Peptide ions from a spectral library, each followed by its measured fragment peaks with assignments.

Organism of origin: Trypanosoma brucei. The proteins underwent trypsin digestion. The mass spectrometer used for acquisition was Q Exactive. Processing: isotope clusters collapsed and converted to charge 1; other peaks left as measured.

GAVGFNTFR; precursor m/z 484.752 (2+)
-----
101.071|10 "a_2"
110.072|4
112.087|2 "immonium R-NH3"
113.071|1
120.081|38 "immonium F"
123.117|2
129.066|7 "b_2"
129.102|6 "int. VG-CO"
130.087|2
136.076|7
143.118|2
147.113|2
157.097|3 "int. VG"
158.092|3 "y_1-NH3"
175.119|13 "y_1"
177.103|3 "int. GF-CO"
183.113|6
185.056|2
185.165|2
187.108|1
205.097|2 "int. GF"
219.149|14
228.135|6 "b_3"
231.062|1
235.118|1
235.144|1
247.144|3
257.161|1
262.119|2 "int. FN"
304.160|7
321.168|2
322.189|3 "y_2"
349.165|1
387.201|1
402.176|1
419.203|2
420.724|1 "y_7(2+)"
423.237|4 "y_3"
520.251|4 "y_4-NH3"
537.279|18 "y_4"
551.262|1
568.360|2
574.332|8
642.385|1
663.342|1
668.449|2
684.347|21 "y_5"
689.358|2
723.355|2 "y_6-H2O"
724.341|5 "y_6-NH3"
727.345|1
731.405|2
741.367|100 "y_6"
746.379|10
840.436|13 "y_7"
883.439|6
893.425|3
952.433|2
969.452|10
980.497|2
1037.517|5
1094.536|12
1207.619|13
1306.688|2
-----
Confidence: firm

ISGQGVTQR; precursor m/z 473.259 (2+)
-----
101.071|8 "immonium Q"
102.055|9
110.072|9
112.087|2 "immonium R-NH3"
115.087|7
120.081|3
129.066|4
129.103|29 "int. GV-CO"
130.087|8
131.081|2
136.076|6
143.082|4
143.118|2
145.061|2 "int. SG"
147.113|11
155.081|4
157.097|2 "int. GV"
157.133|2
158.092|2 "y_1-NH3"
159.076|4
169.061|4
173.129|26 "a_2"
175.120|15 "y_1"
183.076|2
183.113|4 "b_2-H2O"
186.088|5 "int. GQ"
201.123|17 "b_2"
234.145|2
240.135|6 "b_3-H2O"
258.145|2 "b_3"
272.171|6
273.120|2 "int. SGQ"
275.171|3
303.177|5 "y_2"
347.171|2
368.155|2
387.200|2 "y_3-NH3"
399.207|4
401.218|2
404.225|18 "y_3"
426.619|2
503.294|7 "y_4"
531.713|2
553.359|6
560.316|58 "y_5"
566.366|3
623.405|14
626.325|2
637.407|13
643.310|2
646.409|3
649.318|2
670.363|6 "y_6-H2O"
688.377|9 "y_6"
691.355|2
728.366|4 "y_7-NH3"
745.396|72 "y_7"
814.413|4 "y_8-H2O"
815.406|7 "y_8-NH3"
832.428|100 "y_8"
842.409|5
1277.834|15
1303.623|10
1451.867|3
-----
Confidence: firm